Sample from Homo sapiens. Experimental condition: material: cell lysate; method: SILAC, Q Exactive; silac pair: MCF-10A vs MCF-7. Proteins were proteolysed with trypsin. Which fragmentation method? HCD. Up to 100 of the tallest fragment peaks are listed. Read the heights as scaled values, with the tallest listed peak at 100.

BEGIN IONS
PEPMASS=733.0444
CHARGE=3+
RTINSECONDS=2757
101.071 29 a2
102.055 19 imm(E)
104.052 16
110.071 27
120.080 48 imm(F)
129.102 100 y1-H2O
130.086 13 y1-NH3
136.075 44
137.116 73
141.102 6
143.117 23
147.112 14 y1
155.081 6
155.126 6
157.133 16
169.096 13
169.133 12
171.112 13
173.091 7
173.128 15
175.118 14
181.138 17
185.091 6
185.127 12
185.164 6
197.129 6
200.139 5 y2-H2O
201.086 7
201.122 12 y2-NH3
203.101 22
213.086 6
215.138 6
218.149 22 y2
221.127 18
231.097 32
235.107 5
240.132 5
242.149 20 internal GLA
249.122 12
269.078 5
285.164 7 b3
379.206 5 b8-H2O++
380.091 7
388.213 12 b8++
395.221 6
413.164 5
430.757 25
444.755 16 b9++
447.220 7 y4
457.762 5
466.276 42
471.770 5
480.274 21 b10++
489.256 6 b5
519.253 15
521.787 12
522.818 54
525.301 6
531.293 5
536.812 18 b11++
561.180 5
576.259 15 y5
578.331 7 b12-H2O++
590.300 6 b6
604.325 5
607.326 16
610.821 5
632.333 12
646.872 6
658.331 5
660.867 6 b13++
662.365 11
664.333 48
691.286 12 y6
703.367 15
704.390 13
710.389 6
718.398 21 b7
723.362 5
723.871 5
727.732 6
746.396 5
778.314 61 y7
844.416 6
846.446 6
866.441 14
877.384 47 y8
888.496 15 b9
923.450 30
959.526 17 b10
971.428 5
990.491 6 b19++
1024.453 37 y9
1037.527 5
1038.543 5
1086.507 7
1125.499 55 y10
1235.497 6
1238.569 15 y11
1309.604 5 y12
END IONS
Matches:
- AGRFGTKGLAITFVSDENDAK (confidence 0.99)
Modified residues: none; Chemical formula: C96H153N27O32; Monoisotopic mass: 2196.1175 Da; Precursor mass error: -2.8 ppm; Matched intensity: 44%; Bonds covered: 16 of 20